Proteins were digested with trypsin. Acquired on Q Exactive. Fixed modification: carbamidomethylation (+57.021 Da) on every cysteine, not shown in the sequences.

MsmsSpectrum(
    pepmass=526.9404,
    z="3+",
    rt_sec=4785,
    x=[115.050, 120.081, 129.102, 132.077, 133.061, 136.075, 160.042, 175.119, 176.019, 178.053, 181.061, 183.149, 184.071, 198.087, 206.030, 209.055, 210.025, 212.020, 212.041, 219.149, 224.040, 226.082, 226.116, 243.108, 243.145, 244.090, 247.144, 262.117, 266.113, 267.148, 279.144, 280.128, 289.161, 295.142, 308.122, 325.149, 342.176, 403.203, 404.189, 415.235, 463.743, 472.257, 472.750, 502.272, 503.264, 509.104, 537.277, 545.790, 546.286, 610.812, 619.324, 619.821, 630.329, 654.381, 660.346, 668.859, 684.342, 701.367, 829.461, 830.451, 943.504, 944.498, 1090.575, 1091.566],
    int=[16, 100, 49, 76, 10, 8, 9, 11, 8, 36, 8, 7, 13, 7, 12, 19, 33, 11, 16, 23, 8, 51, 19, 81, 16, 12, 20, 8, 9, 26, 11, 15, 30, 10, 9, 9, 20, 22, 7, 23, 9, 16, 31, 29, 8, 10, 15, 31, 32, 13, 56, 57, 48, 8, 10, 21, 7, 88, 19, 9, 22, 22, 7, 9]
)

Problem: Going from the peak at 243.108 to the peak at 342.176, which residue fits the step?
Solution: With a residue mass of 99.068, valine (V) matches the gap of 99.068.

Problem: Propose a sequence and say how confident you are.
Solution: NQVFFNKAQVNNR
Reliability: very high

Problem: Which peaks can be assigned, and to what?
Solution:
m/z 120.081: imm. F
m/z 175.119: y1
m/z 219.149: VF-CO internal
m/z 226.082: b2-NH3
m/z 243.108: b2
m/z 243.145: NK internal
m/z 247.144: VF internal
m/z 262.117: FN internal
m/z 267.148: FF-CO internal
m/z 289.161: y2
m/z 295.142: FF internal
m/z 325.149: b3-NH3
m/z 342.176: b3
m/z 403.203: y3
m/z 415.235: y7++
m/z 463.743: y8-NH3++
m/z 472.257: y8++
m/z 502.272: y4
m/z 537.277: y9-NH3++
m/z 545.790: y9++
m/z 546.286: y9++ isotope
m/z 610.812: y10-NH3++
m/z 619.324: y10++
m/z 619.821: y10++ isotope
m/z 630.329: y5
m/z 660.346: y11-NH3++
m/z 668.859: y11++
m/z 684.342: y6-NH3
m/z 701.367: y6
m/z 829.461: y7
m/z 943.504: y8
m/z 1090.575: y9

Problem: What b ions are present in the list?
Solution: b2 and b3.

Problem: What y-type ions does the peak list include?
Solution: y1, y2, y3, y4, y5, y6, y7, y8, y9, y10 and y11.